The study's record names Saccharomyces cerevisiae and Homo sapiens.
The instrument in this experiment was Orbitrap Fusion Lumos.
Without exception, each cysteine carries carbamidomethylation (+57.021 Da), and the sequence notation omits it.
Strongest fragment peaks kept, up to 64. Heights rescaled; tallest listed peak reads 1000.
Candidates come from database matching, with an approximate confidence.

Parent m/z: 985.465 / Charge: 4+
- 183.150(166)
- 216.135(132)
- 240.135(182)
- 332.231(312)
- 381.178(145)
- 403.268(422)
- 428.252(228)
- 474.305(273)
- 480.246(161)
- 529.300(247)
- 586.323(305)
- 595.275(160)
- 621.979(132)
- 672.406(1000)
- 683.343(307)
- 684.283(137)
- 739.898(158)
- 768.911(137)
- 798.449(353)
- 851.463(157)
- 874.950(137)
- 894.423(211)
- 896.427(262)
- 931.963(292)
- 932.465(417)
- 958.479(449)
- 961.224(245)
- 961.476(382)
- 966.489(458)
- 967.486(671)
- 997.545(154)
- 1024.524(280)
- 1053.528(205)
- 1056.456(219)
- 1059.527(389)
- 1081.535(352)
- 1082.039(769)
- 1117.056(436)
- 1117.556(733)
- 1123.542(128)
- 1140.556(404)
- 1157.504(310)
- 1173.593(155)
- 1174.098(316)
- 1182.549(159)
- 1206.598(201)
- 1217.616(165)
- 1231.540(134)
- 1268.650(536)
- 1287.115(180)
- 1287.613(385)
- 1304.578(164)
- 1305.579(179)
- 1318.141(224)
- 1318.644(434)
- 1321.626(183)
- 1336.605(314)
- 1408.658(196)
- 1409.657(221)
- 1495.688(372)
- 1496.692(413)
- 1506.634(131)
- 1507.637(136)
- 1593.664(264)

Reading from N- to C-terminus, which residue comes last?
Lysine, K.

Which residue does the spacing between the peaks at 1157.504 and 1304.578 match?
Subtraction gives 147.074, which matches the residue mass of phenylalanine (F) (147.068).

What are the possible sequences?
- KEGITGPPADSSKPIGPDDAIDALSSDFTCGS(+79.97)PTAAGKK (99%)

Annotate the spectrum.
216.135 int SK
240.135 b2-H2O
332.231 y3
381.178 int PPAD
403.268 y4
428.252 b4
474.305 y5
480.246 int PIGPD
529.300 b5
586.323 b6
595.275 int PIGPDD
672.406 y7
739.898 b15(2+)
798.449 y9-H3PO4
851.463 b9
896.427 y9
931.963 b19(2+)
932.465 b19(2+) isotope
958.479 y10-H3PO4
966.489 b10
967.486 b20(2+)
1053.528 b11
1056.456 y10
1059.527 y11-H3PO4
1081.535 b22(2+)
1082.039 b22(2+) isotope
1117.056 b23(2+)
1117.556 b23(2+) isotope
1140.556 b12
1157.504 y11
1173.593 b24(2+)
1174.098 b24(2+) isotope
1206.598 y12-H3PO4
1268.650 b13
1287.115 y26-H3PO4(2+)
1287.613 y26-H3PO4(2+) isotope
1304.578 y12
1305.579 y12 isotope
1318.141 b27(2+)
1318.644 b27(2+) isotope
1321.626 y13-H3PO4
1408.658 y14-H3PO4
1409.657 y14-H3PO4 isotope
1495.688 y15-H3PO4
1496.692 y15-H3PO4 isotope
1506.634 y14
1507.637 y14 isotope
1593.664 y15

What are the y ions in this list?
y3, y4, y5, y7, y9, y10, y11, y12, y14 and y15.

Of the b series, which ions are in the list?
b4, b5, b6, b9, b10, b11, b12, b13, b15, b19, b20, b22, b23, b24 and b27.